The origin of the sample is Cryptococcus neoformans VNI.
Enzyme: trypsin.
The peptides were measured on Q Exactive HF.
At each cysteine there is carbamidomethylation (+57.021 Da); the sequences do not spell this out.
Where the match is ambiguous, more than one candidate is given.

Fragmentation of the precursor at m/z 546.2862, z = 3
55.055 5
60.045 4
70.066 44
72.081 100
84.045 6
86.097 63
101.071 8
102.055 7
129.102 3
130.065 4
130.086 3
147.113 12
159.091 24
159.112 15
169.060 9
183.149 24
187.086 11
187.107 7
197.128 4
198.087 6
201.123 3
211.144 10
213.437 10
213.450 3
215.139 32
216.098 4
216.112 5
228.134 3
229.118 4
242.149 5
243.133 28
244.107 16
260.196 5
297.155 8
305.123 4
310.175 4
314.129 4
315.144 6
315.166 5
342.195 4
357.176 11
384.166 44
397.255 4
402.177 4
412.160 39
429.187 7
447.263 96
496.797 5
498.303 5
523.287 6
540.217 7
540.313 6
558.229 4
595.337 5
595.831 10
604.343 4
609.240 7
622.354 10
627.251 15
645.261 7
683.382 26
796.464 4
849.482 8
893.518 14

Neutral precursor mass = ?
1635.837 Da, obtained as 3 × (m/z − 1.00728).

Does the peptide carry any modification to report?
No modifications to list.

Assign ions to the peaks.
y1 = 147.113; y2 = 260.196; y3 = 397.255; y4 = 498.303; y6 = 683.382; y6(2+) = 342.195; y7 = 796.464; y8 = 893.518; y8(2+) = 447.263; y9(2+) = 496.797; y10(2+) = 540.313; y11(2+) = 604.343; b5 = 558.229; b6 = 645.261; y1-H2O = 129.102; y1-NH3 = 130.086; y11-H2O(2+) = 595.337; y11-NH3(2+) = 595.831; b2-H2O = 169.060; b4-H2O = 412.160; b5-H2O = 540.217; b6-H2O = 627.251; a1 = 102.055; a3 = 216.098; SV-CO internal = 159.112; PI-CO internal = 183.149; SV internal = 187.107; VP internal = 197.128; PI internal = 211.144; GW-CO internal = 216.112; GW internal = 244.107; QSV-H2O internal = 297.155; WQ internal = 315.144; QSV internal = 315.166; WQS-H2O internal = 384.166; WQS internal = 402.177; GGWQ internal = 429.187; immonium S = 60.045; immonium P = 70.066; immonium V = 72.081; immonium E-H2O = 84.045; immonium L/I = 86.097; immonium Q = 101.071; immonium W = 159.091

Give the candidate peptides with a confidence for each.
1. EGGWQSVPIGQTHLK 0.99